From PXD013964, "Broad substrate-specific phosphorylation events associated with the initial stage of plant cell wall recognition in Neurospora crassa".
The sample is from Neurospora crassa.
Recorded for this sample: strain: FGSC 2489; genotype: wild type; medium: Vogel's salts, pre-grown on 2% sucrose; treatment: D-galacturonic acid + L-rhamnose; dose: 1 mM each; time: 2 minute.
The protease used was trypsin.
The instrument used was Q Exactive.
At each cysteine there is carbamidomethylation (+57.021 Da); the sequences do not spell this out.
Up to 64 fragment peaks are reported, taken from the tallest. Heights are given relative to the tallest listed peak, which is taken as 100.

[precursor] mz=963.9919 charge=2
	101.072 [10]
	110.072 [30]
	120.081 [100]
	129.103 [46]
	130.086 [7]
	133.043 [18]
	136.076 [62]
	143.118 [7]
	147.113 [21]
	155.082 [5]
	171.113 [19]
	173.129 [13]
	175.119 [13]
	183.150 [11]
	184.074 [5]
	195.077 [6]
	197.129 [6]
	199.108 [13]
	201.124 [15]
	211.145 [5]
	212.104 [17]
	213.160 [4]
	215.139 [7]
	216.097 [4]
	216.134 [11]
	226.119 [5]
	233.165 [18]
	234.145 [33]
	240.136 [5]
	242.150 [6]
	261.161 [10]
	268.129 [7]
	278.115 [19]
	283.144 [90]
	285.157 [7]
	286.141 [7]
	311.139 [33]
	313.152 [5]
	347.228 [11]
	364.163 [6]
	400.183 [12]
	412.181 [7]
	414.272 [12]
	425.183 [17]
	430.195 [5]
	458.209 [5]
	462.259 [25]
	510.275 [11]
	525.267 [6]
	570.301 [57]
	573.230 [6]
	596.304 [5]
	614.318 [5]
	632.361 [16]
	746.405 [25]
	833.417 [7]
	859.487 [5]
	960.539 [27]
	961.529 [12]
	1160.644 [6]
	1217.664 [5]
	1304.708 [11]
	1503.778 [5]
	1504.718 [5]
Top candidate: FYNPTSGSITINGIDISK
Assignment confidence: 99%
Modified residues: none
Monoisotopic mass: 1925.9735 Da
Error: -2.2 ppm
Explained intensity: 70%
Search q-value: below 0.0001
Source protein: ATP-dependent permease MDL2 (NCU04117, F5HH04)
Position in protein: 558-575
Organism: Neurospora crassa
Neutral mass: 1925.969 Da
Ions assigned:
120.081	imm. F
129.103	y1-18
130.086	y1-17
136.076	imm. Y
143.118	internal-GI-28
147.113	y1
171.113	internal-GI
173.129	internal-SI-28
197.129	internal-IT-18
199.108	internal-PT
201.124	internal-SI
212.104	internal-NP
215.139	internal-IT
216.134	y2-18
234.145	y2
268.129	internal-PTS-18
278.115	internal-YN
283.144	a2
285.157	internal-ING
286.141	internal-PTS
311.139	b2
313.152	internal-NPT
347.228	y3
400.183	internal-NPTS
425.183	b3
430.195	internal-PTSGS
462.259	y4
632.361	y6
746.405	y7
859.487	y8
960.539	y9
1160.644	y11
1217.664	y12
1304.708	y13